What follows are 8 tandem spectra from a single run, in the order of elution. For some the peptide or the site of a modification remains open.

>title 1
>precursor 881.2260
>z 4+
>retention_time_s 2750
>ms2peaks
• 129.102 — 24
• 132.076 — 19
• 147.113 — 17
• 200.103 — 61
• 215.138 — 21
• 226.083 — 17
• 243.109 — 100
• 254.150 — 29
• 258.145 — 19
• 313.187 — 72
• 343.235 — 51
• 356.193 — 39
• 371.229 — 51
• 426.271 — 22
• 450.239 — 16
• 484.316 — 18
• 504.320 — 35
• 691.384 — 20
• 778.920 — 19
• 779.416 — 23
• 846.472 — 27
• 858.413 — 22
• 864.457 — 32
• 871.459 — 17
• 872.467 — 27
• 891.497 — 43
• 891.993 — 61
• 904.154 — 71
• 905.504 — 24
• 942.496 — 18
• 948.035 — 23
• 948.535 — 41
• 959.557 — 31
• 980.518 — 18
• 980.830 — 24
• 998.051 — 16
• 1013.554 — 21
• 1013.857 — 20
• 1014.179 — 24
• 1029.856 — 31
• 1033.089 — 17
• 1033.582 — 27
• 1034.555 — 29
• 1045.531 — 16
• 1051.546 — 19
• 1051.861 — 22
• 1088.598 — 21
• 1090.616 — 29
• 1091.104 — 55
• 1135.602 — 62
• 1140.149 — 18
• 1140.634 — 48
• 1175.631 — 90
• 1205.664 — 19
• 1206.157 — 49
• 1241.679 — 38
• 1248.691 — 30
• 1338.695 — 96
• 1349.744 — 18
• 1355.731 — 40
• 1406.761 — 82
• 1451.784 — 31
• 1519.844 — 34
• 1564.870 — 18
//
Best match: LTGVLVDNPMAMVDAVLPKPSVATQAQALKDAEK isolated at M+1
ID confidence: 35%
Alternatives: LTGVLVDNPMAMVDAVLPKPSVATQ[+0.9840]AQALKDAEK [25%]; LTGVLVDNPMAMVDAVLPKPSVATQAQ[+0.9840]ALKDAEK [25%]; none of these [15%]
The extra dalton could be deamidation or an isotope peak.
Protein's organism: Cellulophaga lytica
Ions assigned under the best match:
147.113 y1
778.920 y15++
891.497 y17++
948.035 y18++
1033.089 y20++
1090.616 y21++
1140.149 y22++
1205.664 y23++
871.459 y25+++
215.138 b2
371.229 b4
484.316 b5
129.102 y1-H2O
258.145 y2-H2O
1355.731 y13-NH3
254.150 b3-H2O
343.235 a4
779.416 y15++ iso1
891.993 y17++ iso1
948.535 y18++ iso1
1033.582 y20++ iso1
1206.157 y23++ iso1

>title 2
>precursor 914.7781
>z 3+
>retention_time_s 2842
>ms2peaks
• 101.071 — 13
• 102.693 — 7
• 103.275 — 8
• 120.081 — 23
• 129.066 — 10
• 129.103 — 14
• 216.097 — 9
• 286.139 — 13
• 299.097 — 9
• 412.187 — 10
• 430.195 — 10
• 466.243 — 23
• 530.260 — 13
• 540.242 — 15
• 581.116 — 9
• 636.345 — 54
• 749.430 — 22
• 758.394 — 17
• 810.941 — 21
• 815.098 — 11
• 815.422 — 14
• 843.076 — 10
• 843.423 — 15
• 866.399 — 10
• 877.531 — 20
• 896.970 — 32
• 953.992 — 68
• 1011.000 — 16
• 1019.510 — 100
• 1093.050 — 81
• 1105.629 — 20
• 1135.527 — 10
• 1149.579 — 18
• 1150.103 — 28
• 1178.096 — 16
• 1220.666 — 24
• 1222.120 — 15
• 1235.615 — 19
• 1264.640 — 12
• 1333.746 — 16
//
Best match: GASGN[+0.9840]GLFMNGDTWLDLDKIGIYQR
ID confidence: 90%
Intensity explained: 74% | Protein's organism: Cellulophaga lytica
Ions assigned:
466.243 y3
636.345 y5
749.430 y6
877.531 y7
1105.629 y9
1220.666 y10
1333.746 y11
810.941 y13++
896.970 y15++
953.992 y16++
1019.510 y17++
1093.050 y18++
1149.579 y19++
1178.096 y20++
1235.615 y21++
129.066 b2
216.097 b3
1011.000 y17-NH3++
540.242 b7-H2O
101.071 a2
286.139 internal-N[+0.9840]GL
120.081 immonium F

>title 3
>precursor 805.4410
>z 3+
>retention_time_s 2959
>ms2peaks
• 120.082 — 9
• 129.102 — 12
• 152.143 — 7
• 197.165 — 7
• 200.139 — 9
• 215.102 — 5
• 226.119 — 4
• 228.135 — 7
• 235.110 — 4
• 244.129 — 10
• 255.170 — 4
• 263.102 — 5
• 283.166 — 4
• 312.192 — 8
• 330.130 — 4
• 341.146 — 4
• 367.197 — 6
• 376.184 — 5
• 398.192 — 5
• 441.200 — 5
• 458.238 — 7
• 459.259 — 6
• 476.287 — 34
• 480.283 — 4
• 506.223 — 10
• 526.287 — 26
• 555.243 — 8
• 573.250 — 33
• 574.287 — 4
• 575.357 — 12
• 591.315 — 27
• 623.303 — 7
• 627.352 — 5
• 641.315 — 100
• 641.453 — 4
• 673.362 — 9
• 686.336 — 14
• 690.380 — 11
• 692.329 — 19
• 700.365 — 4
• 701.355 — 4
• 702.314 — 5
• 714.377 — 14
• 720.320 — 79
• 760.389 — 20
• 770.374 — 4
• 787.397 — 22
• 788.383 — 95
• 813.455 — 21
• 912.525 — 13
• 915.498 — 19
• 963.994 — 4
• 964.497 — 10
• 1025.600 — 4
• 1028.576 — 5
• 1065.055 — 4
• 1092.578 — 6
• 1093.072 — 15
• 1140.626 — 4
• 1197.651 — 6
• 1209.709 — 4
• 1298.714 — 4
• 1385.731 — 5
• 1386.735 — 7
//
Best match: FSLKVPNEISTGDLVVSFLGYK isolated at M+1
ID confidence: 99%
Intensity explained: 25% | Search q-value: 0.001 | Protein's organism: Cellulophaga lytica
Ions assigned:
367.197 y3
480.283 y4
627.352 y5
714.377 y6
813.455 y7
912.525 y8
1025.600 y9
1140.626 y10
1197.651 y11
1298.714 y12
1385.731 y13
235.110 b2
476.287 b4
575.357 b5
915.498 b8
1028.576 b9
129.102 y1-H2O
459.259 b4-NH3
686.336 b13-NH3++
341.146 internal-PNE
120.082 immonium F
1386.735 y13 iso1

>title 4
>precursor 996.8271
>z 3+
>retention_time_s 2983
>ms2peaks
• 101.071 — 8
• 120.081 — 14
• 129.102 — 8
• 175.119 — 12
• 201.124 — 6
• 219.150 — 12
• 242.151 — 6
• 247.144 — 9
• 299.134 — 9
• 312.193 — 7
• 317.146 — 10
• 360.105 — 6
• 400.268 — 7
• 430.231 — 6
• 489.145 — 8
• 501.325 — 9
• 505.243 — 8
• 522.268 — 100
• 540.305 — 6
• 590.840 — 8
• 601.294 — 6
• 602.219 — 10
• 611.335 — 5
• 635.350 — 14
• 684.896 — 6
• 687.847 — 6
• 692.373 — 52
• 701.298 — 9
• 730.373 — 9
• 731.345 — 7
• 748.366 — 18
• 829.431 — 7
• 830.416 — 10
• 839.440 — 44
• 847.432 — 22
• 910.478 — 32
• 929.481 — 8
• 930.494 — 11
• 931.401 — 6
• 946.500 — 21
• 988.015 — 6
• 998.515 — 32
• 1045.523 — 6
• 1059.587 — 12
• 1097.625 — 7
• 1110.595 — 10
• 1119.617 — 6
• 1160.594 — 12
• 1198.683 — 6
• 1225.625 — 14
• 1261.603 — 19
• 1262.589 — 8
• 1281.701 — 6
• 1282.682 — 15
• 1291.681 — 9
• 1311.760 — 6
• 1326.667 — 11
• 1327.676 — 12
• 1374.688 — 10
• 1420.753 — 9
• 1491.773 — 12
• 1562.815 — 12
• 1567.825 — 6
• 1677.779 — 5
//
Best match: FVASSANAVVIEDEDLTDLSAFGLPSYR isolated at M+2
ID confidence: 90%
Intensity explained: 57% | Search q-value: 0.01 | Protein's organism: Cellulophaga lytica
Ions assigned:
175.119 y1
522.268 y4
635.350 y5
692.373 y6
839.440 y7
910.478 y8
1110.595 y10
1225.625 y11
1326.667 y12
247.144 b2
748.366 b8
847.432 b9
946.500 b10
1059.587 b11
505.243 y4-NH3
731.345 b8-NH3
929.481 b10-NH3
219.150 a2
201.124 internal-LS
317.146 internal-ASSA
360.105 internal-DED
489.145 internal-EDED
120.081 immonium F
1327.676 y12 iso1

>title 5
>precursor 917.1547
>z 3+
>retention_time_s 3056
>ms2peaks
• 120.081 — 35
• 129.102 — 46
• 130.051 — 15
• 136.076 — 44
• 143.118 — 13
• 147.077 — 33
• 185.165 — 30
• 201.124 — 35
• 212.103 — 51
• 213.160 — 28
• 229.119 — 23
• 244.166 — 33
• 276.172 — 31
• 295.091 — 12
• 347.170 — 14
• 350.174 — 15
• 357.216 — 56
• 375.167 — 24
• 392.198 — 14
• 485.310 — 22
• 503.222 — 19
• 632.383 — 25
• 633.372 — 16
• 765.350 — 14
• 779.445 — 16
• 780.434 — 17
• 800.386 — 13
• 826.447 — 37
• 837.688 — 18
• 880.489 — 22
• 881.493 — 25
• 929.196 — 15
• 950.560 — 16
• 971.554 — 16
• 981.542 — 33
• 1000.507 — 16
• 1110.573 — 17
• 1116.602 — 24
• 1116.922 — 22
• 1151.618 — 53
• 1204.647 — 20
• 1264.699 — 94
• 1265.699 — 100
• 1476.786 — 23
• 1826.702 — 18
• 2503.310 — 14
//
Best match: DLISIFHPEVLPN[+0.9840]YQTTFFKPLQ isolated at M+1
ID confidence: 35%
Alternatives: DLISIFHPEVLPNYQ[+0.9840]TTFFKPLQ isolated at M+1 [30%]; DLISIFHPEVLPNYQTTFFKPLQ isolated at M+2 [20%]
The extra dalton could be deamidation or an isotope peak.
Protein's organism: Cellulophaga lytica
Ions assigned under the best match:
147.077 y1
357.216 y3
485.310 y4
632.383 y5
779.445 y6
880.489 y7
981.542 y8
229.119 b2
826.447 b7
1151.618 b10
1264.699 b11
1476.786 b13
130.051 y1-NH3
2503.310 y21-NH3
201.124 a2
185.165 internal-VL-CO
213.160 internal-VL
276.172 internal-FK
350.174 internal-TTF
120.081 immonium F
136.076 immonium Y
881.493 y7 iso1
1265.699 b11 iso1

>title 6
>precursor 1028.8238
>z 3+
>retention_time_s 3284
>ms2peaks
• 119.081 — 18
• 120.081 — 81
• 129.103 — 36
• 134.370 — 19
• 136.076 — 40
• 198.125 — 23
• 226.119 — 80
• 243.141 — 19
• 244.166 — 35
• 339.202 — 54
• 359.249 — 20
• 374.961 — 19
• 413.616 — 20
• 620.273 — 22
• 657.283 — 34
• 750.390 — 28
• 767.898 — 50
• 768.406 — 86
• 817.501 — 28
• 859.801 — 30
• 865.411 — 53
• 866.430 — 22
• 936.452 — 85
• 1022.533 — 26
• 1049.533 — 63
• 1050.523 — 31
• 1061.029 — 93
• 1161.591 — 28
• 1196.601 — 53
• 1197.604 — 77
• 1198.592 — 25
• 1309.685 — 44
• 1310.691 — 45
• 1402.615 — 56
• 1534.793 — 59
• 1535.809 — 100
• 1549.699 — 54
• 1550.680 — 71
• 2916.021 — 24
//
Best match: YPHGC[+71.0371]VEQTTSGAFPQLFLADIFDMPK isolated at M+1
ID confidence: 75%
Alternatives: YPHGC[+71.0371]VEQ[+0.9840]TTSGAFPQLFLADIFDMPK [10%]; none of these [15%]
The extra dalton could be deamidation or an isotope peak.
Protein's organism: Cellulophaga lytica
Ions assigned under the best match:
244.166 y2
750.390 y6
865.411 y7
936.452 y8
1049.533 y9
1196.601 y10
1309.685 y11
1534.793 y13
767.898 y13++
1402.615 b13
1549.699 b14
129.103 y1-H2O
620.273 y5-NH3
657.283 b12-H2O++
198.125 internal-PQ-CO
226.119 internal-PQ
339.202 internal-PQL
120.081 immonium F
136.076 immonium Y
768.406 y13++ iso1
1197.604 y10 iso1
1310.691 y11 iso1
1535.809 y13 iso1

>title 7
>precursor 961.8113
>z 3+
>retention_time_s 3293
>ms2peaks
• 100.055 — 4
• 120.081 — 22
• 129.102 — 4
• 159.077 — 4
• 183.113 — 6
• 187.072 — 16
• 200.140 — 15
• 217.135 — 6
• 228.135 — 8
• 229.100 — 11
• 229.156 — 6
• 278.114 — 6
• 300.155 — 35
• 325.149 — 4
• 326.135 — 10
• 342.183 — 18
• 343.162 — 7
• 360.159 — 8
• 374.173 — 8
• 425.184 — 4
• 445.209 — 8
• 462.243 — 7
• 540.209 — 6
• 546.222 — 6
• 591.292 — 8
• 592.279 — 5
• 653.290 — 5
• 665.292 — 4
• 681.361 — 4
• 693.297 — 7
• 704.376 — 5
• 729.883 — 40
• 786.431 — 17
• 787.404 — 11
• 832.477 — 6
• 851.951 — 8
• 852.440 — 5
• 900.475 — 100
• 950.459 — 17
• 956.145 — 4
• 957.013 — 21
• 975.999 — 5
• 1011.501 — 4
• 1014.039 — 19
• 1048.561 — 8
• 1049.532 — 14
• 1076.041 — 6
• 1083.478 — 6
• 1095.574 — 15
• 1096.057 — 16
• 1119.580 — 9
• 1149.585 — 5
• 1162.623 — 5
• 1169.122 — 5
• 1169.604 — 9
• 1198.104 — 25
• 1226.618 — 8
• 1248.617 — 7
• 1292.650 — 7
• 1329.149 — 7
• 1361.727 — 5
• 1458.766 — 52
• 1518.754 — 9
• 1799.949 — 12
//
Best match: DALMDFYNLPMLPLEASEKIEC[+71.0371]IR isolated at M+1
ID confidence: 90%
Protein's organism: Cellulophaga lytica
Ions assigned:
462.243 y3
591.292 y4
704.376 y5
832.477 y6
1048.561 y8
1119.580 y9
1248.617 y10
1361.727 y11
681.361 y11++
1458.766 y12
729.883 y12++
786.431 y13++
851.951 y14++
1799.949 y15
900.475 y15++
957.013 y16++
1014.039 y17++
1095.574 y18++
1169.122 y19++
1226.618 y20++
187.072 b2
300.155 b3
546.222 b5
693.297 b6
1083.478 b9
159.077 a2
200.140 internal-NL-CO
228.135 internal-NL
229.100 internal-PM
278.114 internal-YN
342.183 internal-LPM
360.159 internal-LMD
425.184 internal-FYN
540.209 internal-DFYN
120.081 immonium F

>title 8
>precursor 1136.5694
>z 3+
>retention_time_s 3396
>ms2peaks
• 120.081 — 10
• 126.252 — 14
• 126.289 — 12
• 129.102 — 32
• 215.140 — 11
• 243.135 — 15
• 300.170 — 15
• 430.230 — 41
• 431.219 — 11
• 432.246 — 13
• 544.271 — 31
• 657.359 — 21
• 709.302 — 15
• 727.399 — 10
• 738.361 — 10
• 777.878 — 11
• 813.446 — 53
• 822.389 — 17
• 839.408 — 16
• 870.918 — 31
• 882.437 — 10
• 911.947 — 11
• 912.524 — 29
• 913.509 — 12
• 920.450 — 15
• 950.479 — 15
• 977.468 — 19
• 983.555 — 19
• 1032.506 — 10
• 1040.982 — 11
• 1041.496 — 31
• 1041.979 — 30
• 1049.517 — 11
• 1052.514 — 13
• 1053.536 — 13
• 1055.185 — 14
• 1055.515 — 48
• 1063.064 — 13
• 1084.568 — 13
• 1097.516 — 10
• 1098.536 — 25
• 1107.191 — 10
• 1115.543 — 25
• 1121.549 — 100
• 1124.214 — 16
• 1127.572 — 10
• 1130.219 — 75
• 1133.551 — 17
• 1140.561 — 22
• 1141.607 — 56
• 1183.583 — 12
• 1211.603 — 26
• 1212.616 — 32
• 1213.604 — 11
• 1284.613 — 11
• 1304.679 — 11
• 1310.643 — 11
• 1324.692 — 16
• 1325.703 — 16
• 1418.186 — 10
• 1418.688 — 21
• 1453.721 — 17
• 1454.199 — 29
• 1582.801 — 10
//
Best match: IWMDYLKPYVDTFITDTYGTAVGVINPDAK isolated at M+1
ID confidence: 90%
Intensity explained: 38% | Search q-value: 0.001 | Protein's organism: Cellulophaga lytica
Ions assigned:
430.230 y4
544.271 y5
657.359 y6
813.446 y8
912.524 y9
983.555 y10
1141.607 y12
1304.679 y13
1049.517 y20++
1098.536 y29+++
300.170 b2
431.219 b3
709.302 b5
822.389 b6
950.479 b7
1133.551 b18++
129.102 y1-H2O
1130.219 precursor-H2O+++
120.081 immonium F

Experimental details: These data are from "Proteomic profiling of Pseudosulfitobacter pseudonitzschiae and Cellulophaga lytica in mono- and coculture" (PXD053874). Species listed for the study: Cellulophaga lytica and Pseudosulfitobacter pseudonitzschiae. The study examines how coculture on agar affects the proteomes of the marine bacteria Pseudosulfitobacter pseudonitzschiae SW and Cellulophaga lytica PlyA2, which interact through microbial hitchhiking. Monocultures of each strain and cocultures were grown on rich marine agar, with four biological replicate plates per condition, and analysed by label-free shotgun proteomics. Cells harvested from RMAR agar plates, lysed in SDS/DTT buffer by sonication, digested using protein aggregation capture on microparticles; nano-LC (nLC1000) Orbitrap Exploris 480 data-dependent MS/MS, label-free quantification with MaxQuant. Experimental condition: material: cells from agar colonies; medium: RMAR agar (1.2% agar). The sample was digested using trypsin. Instrument: Orbitrap Exploris 480; fragmentation: HCD.